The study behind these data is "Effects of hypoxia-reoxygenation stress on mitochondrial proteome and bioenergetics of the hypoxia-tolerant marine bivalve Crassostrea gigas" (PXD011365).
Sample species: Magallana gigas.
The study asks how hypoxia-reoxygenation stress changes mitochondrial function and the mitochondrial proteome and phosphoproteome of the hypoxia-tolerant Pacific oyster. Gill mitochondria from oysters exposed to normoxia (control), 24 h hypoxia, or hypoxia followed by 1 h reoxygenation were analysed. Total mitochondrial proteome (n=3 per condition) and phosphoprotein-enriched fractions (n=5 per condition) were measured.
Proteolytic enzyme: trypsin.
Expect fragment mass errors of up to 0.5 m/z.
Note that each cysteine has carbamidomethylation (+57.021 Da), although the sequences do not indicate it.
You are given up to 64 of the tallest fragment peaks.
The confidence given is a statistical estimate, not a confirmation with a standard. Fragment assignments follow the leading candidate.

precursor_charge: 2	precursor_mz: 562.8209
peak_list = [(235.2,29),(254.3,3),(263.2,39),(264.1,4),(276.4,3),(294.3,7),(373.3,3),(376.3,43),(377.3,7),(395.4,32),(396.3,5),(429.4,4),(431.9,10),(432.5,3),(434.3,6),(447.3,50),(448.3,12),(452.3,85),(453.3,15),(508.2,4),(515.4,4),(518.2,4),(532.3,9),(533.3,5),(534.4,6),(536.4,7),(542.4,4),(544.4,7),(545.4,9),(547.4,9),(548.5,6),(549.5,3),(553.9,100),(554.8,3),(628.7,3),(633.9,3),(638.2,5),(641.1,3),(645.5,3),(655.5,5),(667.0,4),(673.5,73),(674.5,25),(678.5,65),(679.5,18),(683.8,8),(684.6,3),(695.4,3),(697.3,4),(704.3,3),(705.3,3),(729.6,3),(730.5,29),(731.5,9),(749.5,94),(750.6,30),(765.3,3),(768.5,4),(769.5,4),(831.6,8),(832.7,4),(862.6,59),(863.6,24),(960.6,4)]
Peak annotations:
235.2	a2
263.2	b2
294.3	y2
376.3	b3
395.4	y3
396.3	y3 13C
429.4	b4-H2O
431.9	y8^2+
434.3	y4-H2O
447.3	b4
448.3	b4 13C
452.3	y4
453.3	y4 13C
532.3	a5
542.4	b5-H2O
547.4	y5-H2O
553.9	parent-H2O^2+
645.5	a6
655.5	b6-H2O
673.5	b6
674.5	b6 13C
678.5	y6
679.5	y6 13C
730.5	b7
749.5	y7
750.6	y7 13C
831.6	b8
832.7	b8 13C
862.6	y8
863.6	y8 13C
960.6	b9-H2O
Putative peptide: DFLALLGTFK
Probability: 0.99
Other possibilities: none close
Modified residues: none
Mass error: -0.4 ppm
Share of listed intensity explained: 86%